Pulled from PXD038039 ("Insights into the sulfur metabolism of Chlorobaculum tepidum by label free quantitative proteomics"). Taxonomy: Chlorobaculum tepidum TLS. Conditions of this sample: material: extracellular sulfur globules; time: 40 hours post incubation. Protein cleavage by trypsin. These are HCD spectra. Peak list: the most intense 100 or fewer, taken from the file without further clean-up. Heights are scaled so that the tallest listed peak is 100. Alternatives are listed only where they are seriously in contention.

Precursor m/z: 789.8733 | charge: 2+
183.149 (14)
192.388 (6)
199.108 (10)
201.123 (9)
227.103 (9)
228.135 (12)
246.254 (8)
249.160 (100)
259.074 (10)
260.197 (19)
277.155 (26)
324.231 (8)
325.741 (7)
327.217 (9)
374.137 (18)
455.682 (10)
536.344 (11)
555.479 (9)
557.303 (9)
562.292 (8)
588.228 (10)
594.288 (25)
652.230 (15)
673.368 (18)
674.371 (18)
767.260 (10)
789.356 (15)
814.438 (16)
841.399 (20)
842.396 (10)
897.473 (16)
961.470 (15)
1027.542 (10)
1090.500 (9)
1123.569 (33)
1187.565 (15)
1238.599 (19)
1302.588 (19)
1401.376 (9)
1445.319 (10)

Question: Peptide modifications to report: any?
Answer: Yes. Modification(s): oxidation on M6.

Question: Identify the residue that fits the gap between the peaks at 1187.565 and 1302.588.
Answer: That is a gap of 115.023, so it matches aspartate (D) (residue mass 115.027).

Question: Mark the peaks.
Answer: 199.108 (internal PE-CO), 227.103 (internal PE), 249.160 (a2), 260.197 (y2), 277.155 (b2), 374.137 (internal PEM[Oxidation]), 536.344 (y4), 594.288 (y9²⁺), 652.230 (internal PEM[Oxidation]YD), 814.438 (y6), 897.473 (y7-CH4SO), 961.470 (y7), 1123.569 (y9-CH4SO), 1187.565 (y9), 1238.599 (y10-CH4SO), 1302.588 (y10)

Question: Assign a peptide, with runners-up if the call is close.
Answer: YIDPEM[Oxidation]YDYLLK
Confidence in the match: 99%

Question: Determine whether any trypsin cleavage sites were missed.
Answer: None.

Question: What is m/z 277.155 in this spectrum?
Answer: m/z 277.155 is assigned as b2, that is, the first 2 residues (YI), charge 1+.

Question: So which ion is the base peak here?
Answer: The ion observed at m/z 249.160 is a2. It represents the first 2 residues (YI), charge 1+, minus CO.